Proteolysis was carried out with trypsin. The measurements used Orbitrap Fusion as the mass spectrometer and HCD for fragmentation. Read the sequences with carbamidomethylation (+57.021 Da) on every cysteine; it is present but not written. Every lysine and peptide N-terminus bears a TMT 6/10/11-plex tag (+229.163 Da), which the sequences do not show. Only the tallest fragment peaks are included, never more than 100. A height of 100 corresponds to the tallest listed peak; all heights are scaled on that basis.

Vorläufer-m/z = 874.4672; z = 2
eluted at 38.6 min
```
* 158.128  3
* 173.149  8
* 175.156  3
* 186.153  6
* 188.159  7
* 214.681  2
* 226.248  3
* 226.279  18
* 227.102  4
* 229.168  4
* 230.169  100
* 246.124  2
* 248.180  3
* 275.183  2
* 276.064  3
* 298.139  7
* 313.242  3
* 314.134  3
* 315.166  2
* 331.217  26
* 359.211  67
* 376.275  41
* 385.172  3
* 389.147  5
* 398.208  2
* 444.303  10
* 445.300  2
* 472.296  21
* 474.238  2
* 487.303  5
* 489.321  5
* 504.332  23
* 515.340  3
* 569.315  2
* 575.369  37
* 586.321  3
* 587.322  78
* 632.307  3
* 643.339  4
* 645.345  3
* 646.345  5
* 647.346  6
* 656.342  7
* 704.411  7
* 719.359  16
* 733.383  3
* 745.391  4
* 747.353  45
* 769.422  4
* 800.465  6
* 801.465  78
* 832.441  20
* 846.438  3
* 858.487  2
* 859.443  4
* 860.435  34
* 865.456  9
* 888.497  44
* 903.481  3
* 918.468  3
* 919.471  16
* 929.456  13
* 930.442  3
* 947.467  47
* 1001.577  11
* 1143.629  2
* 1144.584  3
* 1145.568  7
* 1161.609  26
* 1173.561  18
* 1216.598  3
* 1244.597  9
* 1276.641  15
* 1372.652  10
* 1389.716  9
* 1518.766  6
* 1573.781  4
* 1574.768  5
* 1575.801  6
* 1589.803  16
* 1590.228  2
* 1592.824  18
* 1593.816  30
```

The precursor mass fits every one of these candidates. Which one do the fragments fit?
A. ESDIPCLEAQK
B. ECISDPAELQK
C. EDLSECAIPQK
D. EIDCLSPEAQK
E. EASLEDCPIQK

Best fit: D

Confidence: near certain
Peak assignments:
whole tag: 230.169
y5: 801.465
b3: 587.322
b1: 359.211
b6: 947.467
b4: 747.353
y6: 888.497
y1: 376.275
y3: 575.369
b5: 860.435
y8: 1161.609
a1: 331.217
y2: 504.332
b2: 472.296
a5: 832.441
b8: 1173.561
a6: 919.471
a4: 719.359
y9: 1276.641
b6-H2O: 929.456
y7: 1001.577
b10: 1372.652
a2: 444.303
p-H2O++: 865.456
y10: 1389.716
b9: 1244.597
y4: 704.411
internal PEA: 298.139
a8: 1145.568
y2-NH3: 487.303
internal IDC: 389.147
internal PE: 227.102
y8-NH3: 1144.584
internal DC: 276.064
internal SPEA: 385.172
a9: 1216.598
internal SPE: 314.134
b3-H2O: 569.315